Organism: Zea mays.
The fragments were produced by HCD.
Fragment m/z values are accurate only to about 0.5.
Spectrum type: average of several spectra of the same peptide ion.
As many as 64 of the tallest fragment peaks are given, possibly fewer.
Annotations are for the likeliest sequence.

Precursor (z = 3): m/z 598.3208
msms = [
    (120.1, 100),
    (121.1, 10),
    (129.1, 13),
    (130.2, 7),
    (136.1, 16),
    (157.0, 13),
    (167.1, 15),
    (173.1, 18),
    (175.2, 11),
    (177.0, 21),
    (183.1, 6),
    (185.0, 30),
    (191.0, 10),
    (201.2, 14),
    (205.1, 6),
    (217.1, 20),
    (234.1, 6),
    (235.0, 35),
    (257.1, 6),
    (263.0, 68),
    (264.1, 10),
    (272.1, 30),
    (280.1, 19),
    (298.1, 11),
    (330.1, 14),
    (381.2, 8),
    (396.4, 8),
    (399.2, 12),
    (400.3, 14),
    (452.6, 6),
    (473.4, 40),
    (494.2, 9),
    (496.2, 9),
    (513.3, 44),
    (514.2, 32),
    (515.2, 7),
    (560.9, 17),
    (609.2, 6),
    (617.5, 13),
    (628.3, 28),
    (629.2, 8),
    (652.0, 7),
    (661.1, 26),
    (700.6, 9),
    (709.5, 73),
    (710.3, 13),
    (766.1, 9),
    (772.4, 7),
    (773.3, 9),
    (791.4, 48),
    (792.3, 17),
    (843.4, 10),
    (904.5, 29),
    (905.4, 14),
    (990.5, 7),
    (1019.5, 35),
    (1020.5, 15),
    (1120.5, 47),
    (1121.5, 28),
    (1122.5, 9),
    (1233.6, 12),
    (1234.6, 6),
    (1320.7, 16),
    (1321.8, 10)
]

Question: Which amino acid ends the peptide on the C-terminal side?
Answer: Arginine (R)

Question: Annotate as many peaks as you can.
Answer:
- imm(F), 120.1
- imm(Y), 136.1
- y1-H2O+, 157.0
- y1+, 175.2
- a2+, 235.0
- y4++, 257.1
- b2+, 263.0
- y2+, 272.1
- y6++, 396.4
- y3+, 400.3
- y7++, 452.6
- y12+++, 473.4
- y4-NH3+, 496.2
- y4+, 513.3
- y9++, 560.9
- y10++, 617.5
- y5+, 628.3
- y5+ iso1, 629.2
- y11-H2O++, 652.0
- y11++, 661.1
- y12++, 709.5
- y13++, 766.1
- y6+, 791.4
- y6+ iso1, 792.3
- y7+, 904.5
- y7+ iso1, 905.4
- y8+, 1019.5
- y8+ iso1, 1020.5
- y9+, 1120.5
- y9+ iso1, 1121.5
- y10+, 1233.6
- y10+ iso1, 1234.6
- y11+, 1320.7
- y11+ iso1, 1321.8

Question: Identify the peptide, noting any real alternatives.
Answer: FDLPSITDIYDLKPR (99%)

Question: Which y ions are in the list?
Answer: y1, y2, y3, y4, y5, y6, y7, y8, y9, y10, y11, y12 and y13.